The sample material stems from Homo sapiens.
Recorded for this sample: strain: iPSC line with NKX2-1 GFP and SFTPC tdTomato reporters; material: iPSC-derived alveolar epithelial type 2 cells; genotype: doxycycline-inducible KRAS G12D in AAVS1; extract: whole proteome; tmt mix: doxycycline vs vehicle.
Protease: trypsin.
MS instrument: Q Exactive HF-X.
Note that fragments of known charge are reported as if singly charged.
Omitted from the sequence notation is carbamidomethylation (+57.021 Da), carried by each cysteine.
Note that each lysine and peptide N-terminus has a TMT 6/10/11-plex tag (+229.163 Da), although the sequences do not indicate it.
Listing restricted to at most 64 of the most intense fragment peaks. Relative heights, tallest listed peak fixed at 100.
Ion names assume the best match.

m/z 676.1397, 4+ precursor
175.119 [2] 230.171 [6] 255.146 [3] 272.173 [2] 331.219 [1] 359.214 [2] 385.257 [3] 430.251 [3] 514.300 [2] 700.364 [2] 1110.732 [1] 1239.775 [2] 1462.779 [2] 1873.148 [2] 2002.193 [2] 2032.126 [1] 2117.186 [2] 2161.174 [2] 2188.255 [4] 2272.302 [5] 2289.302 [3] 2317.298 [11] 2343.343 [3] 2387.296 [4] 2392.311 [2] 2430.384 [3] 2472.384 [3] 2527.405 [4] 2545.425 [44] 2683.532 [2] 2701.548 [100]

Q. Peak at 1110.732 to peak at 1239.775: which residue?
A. The gap is 129.043, which matches glutamate (E), residue mass 129.043.

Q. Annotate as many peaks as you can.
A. y1 +R = 175.119, y2 +P = 272.173, y3 +I = 385.257, y4 +E = 514.300, y6 +GE = 700.364, y10 = 1462.779, y15 = 2272.302, y16 +A = 2343.343, b1 +E = 359.214, b2 +A = 430.251, b6 = 1110.732, b7 +E = 1239.775, b10 +FKE = 1873.148, b11 +E = 2002.193, b13 +GE = 2188.255, b14 +E = 2317.298, b15 +I = 2430.384, y2-NH3 = 255.146, a1 = 331.219, a14 = 2289.302, prec = 2701.548, cleaved tag = 230.171

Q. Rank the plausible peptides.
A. EAPILKEFKEEGEEIPR (almost certain, 99%)

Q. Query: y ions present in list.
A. y1, y2, y3, y4, y6, y10, y15 and y16.